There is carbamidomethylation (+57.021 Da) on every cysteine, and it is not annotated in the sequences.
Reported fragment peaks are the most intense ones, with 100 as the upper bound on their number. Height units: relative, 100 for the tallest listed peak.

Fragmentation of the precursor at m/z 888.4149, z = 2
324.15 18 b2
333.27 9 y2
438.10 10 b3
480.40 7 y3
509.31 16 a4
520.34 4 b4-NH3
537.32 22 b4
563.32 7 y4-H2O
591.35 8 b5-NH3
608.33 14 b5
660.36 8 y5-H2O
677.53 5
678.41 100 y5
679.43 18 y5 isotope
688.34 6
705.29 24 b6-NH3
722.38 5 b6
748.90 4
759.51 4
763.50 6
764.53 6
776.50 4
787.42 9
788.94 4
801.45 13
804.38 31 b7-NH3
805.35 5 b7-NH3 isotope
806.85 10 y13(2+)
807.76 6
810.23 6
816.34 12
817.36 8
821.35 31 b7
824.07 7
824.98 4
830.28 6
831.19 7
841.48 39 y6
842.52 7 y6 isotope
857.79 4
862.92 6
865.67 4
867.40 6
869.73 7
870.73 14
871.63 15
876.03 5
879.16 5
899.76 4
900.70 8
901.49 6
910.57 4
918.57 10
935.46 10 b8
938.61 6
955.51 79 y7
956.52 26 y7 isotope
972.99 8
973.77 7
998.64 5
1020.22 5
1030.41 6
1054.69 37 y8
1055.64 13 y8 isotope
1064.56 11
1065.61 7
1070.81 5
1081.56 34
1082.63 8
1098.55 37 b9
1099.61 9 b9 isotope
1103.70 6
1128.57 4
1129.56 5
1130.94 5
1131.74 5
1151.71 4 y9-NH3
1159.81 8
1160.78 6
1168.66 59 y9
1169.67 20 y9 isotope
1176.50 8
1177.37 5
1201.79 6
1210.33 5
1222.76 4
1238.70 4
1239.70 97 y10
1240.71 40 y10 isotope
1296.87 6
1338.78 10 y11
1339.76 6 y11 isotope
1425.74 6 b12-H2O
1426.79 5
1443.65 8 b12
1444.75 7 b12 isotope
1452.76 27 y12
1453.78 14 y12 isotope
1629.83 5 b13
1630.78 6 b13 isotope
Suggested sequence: YCNVANVNYPTFWK
ID confidence: 99%
Modifications: only the fixed ones
Formula: C83H114N20O22S
Mass error: +0.9 ppm
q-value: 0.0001
Protein: RNA editing associated helicase 2 (REH2, Q581T1)
Species: Trypanosoma brucei

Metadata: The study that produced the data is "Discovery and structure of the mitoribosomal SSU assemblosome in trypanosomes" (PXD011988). Sample organism: Trypanosoma brucei brucei TREU927. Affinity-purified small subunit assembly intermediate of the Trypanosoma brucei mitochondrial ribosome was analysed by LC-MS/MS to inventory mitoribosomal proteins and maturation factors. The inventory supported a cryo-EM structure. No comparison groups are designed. Reduction (TCEP), alkylation (iodoacetamide), Lys-C and trypsin digestion, Sep-Pak tC18 cleanup; LC-MS/MS on LTQ Orbitrap Elite, 120,000 resolution MS1, ion trap fragmentation. Recorded for this sample: strain: TREU927; material: affinity-purified mitoribosomal small subunit assembly intermediate. Enzyme used for proteolysis: trypsin. Acquisition was done on LTQ Orbitrap Elite. Fragment m/z values are accurate only to about 0.5.